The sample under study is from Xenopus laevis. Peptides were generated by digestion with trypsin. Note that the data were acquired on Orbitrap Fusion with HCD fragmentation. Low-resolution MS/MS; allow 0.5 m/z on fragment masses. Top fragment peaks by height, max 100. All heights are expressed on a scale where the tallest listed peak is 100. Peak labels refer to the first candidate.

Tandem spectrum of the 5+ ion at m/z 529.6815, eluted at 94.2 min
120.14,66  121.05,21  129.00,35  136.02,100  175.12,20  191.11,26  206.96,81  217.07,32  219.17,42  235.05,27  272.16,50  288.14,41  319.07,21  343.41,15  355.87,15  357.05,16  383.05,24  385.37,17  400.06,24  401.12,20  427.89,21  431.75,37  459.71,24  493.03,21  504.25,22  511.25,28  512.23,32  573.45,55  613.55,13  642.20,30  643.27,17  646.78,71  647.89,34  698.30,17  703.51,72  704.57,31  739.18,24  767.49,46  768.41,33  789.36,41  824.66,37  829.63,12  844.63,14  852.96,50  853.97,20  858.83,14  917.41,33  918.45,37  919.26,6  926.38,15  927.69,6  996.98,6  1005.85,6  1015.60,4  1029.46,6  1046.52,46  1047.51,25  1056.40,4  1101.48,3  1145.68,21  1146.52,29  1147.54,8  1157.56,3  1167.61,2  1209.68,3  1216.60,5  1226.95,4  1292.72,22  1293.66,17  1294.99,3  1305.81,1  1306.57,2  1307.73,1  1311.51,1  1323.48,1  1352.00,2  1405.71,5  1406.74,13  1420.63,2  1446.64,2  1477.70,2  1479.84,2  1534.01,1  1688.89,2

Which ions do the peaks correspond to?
[(136.02, "immonium Y"), (206.96, "a2"), (703.51, "y11++"), (646.78, "y10++"), (120.14, "immonium F"), (573.45, "y9++"), (852.96, "y15++"), (272.16, "y2"), (767.49, "y13++"), (1046.52, "y8"), (789.36, "y6"), (824.66, "y14++"), (917.41, "y7"), (512.23, "y13+++ or y4-NH3"), (642.20, "y5"), (511.25, "y4-H2O"), (235.05, "b2"), (1047.51, "y8 M+1"), (739.18, "y12++"), (459.71, "y7++"), (400.06, "y3"), (383.05, "y3-NH3"), (1292.72, "y10"), (504.25, "b5-H2O"), (1145.68, "y9"), (493.03, "y12+++"), (175.12, "y1"), (1293.66, "y10 M+1"), (926.38, "y16++"), (1005.85, "y18++"), (1029.46, "y8-NH3"), (1405.71, "y11")]

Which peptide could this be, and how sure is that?
AYSEALSAFGNGALFVEKFIEKPR
Est. probability: 0.99

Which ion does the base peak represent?
The ion immonium Y gives the peak at m/z 136.02; it corresponds to the immonium ion of tyrosine.

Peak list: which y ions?
y1, y2, y3, y5, y6, y7, y8, y9, y10, y11, y12, y13, y14, y15, y16 and y18.

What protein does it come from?
Pyruvate carboxylase (LOC108715122, A0A1L8GCZ4), residues 220 to 243; it is shared, with other genes numbering 1.